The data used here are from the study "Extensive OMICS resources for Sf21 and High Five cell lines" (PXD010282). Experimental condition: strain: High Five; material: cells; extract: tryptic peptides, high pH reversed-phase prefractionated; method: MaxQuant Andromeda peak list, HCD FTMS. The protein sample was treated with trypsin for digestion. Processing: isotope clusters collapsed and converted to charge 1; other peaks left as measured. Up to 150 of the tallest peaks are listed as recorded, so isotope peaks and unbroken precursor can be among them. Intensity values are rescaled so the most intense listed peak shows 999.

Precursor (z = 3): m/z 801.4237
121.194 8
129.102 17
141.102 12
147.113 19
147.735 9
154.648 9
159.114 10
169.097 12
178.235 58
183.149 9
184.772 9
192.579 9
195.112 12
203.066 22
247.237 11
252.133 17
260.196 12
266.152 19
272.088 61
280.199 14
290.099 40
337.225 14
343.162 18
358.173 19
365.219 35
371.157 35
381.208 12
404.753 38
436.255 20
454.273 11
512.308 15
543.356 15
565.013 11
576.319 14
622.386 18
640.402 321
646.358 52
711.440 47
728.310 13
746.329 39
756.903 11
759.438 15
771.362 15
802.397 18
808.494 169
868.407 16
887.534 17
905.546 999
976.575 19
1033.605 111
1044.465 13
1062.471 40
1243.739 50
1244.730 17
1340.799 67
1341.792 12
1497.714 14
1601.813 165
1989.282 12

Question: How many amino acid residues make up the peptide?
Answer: It contains 27 residues.

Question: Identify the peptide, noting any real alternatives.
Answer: SDSVSGGGVSATGPPIGAPPAPPSVLK [99%]

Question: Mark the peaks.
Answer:
147.11,y1
260.20,y2
543.36,y5
640.40,y6
711.44,y7
808.49,y8
404.75,y8^2
905.55,y9
976.58,y10
1033.61,y11
1243.74,y13
1340.80,y14
203.07,b2
290.10,b3
746.33,b9
1062.47,b13
1497.71,b18
129.10,y1-18
887.53,y9-18
272.09,b3-18
371.16,b4-18
1044.47,b13-18
141.10,internal AP-28
169.10,internal AP
195.11,internal PP
252.13,internal GPP
266.15,internal APP
365.22,internal GPPI
436.26,internal PPIGA
1341.79,y14 M+1

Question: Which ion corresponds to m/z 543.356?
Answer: The peak at m/z 543.356 is y5: the last 5 residues (PSVLK), charge 1+.